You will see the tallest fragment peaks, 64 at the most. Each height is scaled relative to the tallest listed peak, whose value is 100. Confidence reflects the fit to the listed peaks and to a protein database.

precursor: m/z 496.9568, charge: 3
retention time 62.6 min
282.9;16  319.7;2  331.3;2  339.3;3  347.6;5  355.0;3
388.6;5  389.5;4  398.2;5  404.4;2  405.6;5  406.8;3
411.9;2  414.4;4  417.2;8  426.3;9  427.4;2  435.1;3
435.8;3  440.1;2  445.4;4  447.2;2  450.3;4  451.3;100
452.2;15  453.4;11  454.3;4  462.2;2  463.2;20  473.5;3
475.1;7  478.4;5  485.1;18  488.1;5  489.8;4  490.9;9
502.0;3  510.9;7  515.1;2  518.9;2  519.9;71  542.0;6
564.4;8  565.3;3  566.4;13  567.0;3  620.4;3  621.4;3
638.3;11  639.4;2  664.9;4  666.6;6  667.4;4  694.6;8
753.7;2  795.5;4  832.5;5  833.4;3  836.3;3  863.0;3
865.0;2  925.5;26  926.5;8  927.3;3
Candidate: (tmtpro)-GIYDGDLK(tmtpro)
Estimated confidence: fairly confident
Formula: C55[13C]14H111N11[15N]4O20; Precursor error: +0.3 ppm; Backbone bonds with an ion: 3 of 7; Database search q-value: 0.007; Protein: Hepatic sodium/bile acid cotransporter (Slc10a1, O08705); Taxon: Mus musculus; Precursor neutral mass: 1487.849 Da
Assignments:
282.9,y2²⁺
426.3,y5²⁺
451.3,y1
452.2,y1 M+1
463.2,b6²⁺
490.9,precursor-H2O³⁺
519.9,b7²⁺
620.4,b3-H2O
638.3,b3
639.4,b3 M+1
925.5,b6
926.5,b6 M+1

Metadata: Taxon: Mus musculus. The sample: material: liver; mixed channels: liver from 8 mouse strains (129S1/SvImJ, A/J, C57BL/6J, CAST/EiJ, NOD/ShiLtJ, NZO/HlLtJ, PWK/PhJ, WSB/EiJ). Protease for the digest: trypsin. Acquired on Orbitrap Eclipse with CID. Fragment m/z values are accurate only to about 0.5.